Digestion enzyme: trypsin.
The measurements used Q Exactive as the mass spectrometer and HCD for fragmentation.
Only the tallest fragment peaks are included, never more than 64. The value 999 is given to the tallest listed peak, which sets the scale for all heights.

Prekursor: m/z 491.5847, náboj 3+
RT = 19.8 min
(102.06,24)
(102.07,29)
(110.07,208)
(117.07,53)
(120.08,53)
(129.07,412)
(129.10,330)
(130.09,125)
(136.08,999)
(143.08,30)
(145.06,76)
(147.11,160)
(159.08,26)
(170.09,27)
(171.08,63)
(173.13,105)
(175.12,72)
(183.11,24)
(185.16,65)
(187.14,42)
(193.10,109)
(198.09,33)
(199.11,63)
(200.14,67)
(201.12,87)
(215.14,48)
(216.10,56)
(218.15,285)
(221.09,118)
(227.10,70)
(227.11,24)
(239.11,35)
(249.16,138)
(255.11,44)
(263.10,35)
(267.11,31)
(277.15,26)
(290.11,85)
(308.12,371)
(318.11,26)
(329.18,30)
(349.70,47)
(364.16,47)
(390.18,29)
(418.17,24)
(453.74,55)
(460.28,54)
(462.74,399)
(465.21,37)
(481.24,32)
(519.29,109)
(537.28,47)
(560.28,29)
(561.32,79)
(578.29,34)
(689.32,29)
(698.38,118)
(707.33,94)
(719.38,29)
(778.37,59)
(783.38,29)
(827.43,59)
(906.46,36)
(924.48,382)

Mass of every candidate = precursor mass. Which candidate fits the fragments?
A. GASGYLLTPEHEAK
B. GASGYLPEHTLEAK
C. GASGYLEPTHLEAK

It is B, GASGYLPEHTLEAK.

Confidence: confident
Ion assignments: immonium Y = 136.08, b2 = 129.07, y8++ = 462.74, y8 = 924.48, int. SGY = 308.12, y1-H2O = 129.10, y2 = 218.15, immonium H = 110.07, y1 = 147.11, int. YL-CO = 249.16, y1-NH3 = 130.09, int. GY = 221.09, y6 = 698.38, int. GY-CO = 193.10, y9++ = 519.29, int. PEHTLE = 707.33, y2-NH3 = 201.12, int. SGY-H2O = 290.11, y5 = 561.32, int. SG = 145.06, int. PE = 227.10, y2-H2O = 200.14, int. PE-CO = 199.11, y7 = 827.43, b3 = 216.10, y8-H2O++ = 453.74, y4 = 460.28, int. SG-CO = 117.07, int. TL = 215.14, y6++ = 349.70, int. PEH = 364.16, b4-H2O = 255.11, int. TL-CO = 187.14, int. PEHT = 465.21, y8-H2O = 906.46, int. HT = 239.11, int. PEHTL = 578.29, b3-H2O = 198.09, int. EHTL = 481.24, int. EH = 267.11, y3-H2O = 329.18, int. AS = 159.08, int. YL = 277.15, immonium E = 102.06, b5-H2O = 418.17